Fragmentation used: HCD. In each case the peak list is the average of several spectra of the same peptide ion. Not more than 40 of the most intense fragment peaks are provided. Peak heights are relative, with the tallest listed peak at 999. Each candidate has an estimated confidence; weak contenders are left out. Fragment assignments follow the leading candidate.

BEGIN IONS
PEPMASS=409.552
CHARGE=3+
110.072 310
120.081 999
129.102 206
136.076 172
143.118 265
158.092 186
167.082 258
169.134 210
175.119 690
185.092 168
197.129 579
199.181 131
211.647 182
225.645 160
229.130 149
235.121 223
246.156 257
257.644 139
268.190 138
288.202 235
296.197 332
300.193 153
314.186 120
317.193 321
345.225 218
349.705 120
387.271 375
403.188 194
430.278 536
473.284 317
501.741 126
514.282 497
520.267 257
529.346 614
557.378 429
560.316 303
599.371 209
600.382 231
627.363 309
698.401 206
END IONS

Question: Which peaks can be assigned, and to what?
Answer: y(1) at 175.12; y(2) at 246.16; y(3) at 345.23; y(5) at 473.28; y(6) at 560.32; b(2) at 235.12; b(4) at 520.27; y(1)-NH3 at 158.09; y(2)-NH3 at 229.13; b(3)-H2O at 403.19; imm H at 110.07; imm F at 120.08

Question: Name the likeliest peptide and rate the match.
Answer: HPWVFSGAVAR
Certainty: 0.99

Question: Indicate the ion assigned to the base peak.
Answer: You are looking at imm F at m/z 120.081, which corresponds to the immonium ion of phenylalanine.

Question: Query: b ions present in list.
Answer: b2 and b4.

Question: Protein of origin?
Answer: Ribosomal RNA large subunit methyltransferase I (rlmI, P75876), residues 19 to 29.

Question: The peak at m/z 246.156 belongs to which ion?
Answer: Ion y(2) is the peak at m/z 246.156: the last 2 residues (AR), charge 1+.